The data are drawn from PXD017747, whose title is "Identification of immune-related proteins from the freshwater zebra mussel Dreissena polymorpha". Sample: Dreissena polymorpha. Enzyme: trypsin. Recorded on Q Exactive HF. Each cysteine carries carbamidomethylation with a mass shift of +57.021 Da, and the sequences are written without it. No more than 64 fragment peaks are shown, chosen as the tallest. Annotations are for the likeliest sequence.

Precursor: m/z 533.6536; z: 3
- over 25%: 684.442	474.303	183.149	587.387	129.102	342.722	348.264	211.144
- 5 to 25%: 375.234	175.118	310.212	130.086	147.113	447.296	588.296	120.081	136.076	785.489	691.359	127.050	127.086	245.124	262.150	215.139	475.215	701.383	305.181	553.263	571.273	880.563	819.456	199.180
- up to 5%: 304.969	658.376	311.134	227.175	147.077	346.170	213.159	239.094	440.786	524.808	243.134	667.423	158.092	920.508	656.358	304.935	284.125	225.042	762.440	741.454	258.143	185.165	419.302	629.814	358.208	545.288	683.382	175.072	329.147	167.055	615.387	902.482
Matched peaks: [(175.118, "y1 +R"), (262.150, "y2 +S"), (375.234, "y3 +I"), (474.303, "y4 +V"), (587.387, "y5 +I"), (684.442, "y6 +P"), (342.722, "y6²⁺"), (785.489, "y7 +T"), (175.072, "b2 +SS"), (346.170, "b3 +K[Carbamyl]"), (475.215, "b4 +E"), (588.296, "b5 +L"), (701.383, "b6 +L"), (158.092, "y1-NH3"), (245.124, "y2-NH3"), (358.208, "y3-NH3"), (880.563, "y8-H2O"), (440.786, "y8-H2O²⁺"), (329.147, "b3-NH3"), (571.273, "b5-NH3"), (147.077, "a2"), (183.149, "int. PI-CO"), (185.165, "int. IV-CO"), (199.180, "int. LL-CO"), (211.144, "int. PI"), (213.159, "int. IV"), (215.139, "int. LT"), (227.175, "int. LL"), (243.134, "int. EL"), (310.212, "int. PIV")]
First choice: SSK[Carbamyl]ELLLTPIVISR
Posterior probability: 0.85
Not ruled out: anything else, probability 0.15
Modifications: carbamylation on K3 | Chemical formula: C71H127N19O22 | Calculated monoisotopic mass: 1597.9403 Da | Mass error: -0.8 ppm | Matched intensity: 67% | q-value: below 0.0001 | Source protein: Actin-related protein 2/3 complex subunit 4 (DPMN_120424, A0A9D4GJS2) | Taxon: Dreissena polymorpha | Order not shown by the fragments: none